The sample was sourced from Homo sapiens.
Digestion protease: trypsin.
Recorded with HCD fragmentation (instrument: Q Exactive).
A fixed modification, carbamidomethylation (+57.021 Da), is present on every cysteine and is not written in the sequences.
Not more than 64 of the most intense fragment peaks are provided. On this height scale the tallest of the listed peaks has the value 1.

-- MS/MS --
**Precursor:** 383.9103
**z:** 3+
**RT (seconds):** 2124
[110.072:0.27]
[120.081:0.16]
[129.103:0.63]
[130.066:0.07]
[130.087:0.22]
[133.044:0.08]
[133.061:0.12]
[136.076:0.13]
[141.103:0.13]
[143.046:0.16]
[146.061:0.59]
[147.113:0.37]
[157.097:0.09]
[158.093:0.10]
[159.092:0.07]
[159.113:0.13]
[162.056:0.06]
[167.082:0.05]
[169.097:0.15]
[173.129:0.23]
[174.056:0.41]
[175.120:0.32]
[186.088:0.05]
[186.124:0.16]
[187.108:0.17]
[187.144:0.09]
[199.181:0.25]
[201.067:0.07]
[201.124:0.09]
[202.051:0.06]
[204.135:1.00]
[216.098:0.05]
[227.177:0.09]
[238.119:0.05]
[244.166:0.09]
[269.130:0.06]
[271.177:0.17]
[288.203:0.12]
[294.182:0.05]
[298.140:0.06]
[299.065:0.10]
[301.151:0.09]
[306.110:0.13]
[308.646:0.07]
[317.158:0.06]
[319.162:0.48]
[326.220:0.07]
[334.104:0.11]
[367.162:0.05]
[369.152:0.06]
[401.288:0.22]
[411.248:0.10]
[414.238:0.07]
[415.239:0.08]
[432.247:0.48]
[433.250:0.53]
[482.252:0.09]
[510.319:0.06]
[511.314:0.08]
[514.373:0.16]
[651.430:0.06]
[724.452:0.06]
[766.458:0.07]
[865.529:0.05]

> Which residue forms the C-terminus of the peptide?
Arginine, symbol R.

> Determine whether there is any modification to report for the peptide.
No modification to report.

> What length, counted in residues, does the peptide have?
10 residues long.

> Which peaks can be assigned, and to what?
- 175.120: y1
- 288.203: y2
- 401.288: y3
- 514.373: y4
- 651.430: y5
- 326.220: y5 2+
- 766.458: y6
- 865.529: y7
- 511.314: y9 2+
- 186.124: b2
- 158.093: y1-NH3
- 271.177: y2-NH3
- 169.097: b2-NH3
- 110.072: imm H

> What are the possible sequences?
KGVVDHLLLR
Posterior probability: 99%

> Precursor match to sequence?
Referenced to the computed m/z of 383.9083, the error is +5.3 ppm.

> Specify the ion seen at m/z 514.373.
At m/z 514.373 the ion is y4, which denotes the last 4 residues (LLLR), charge 1+.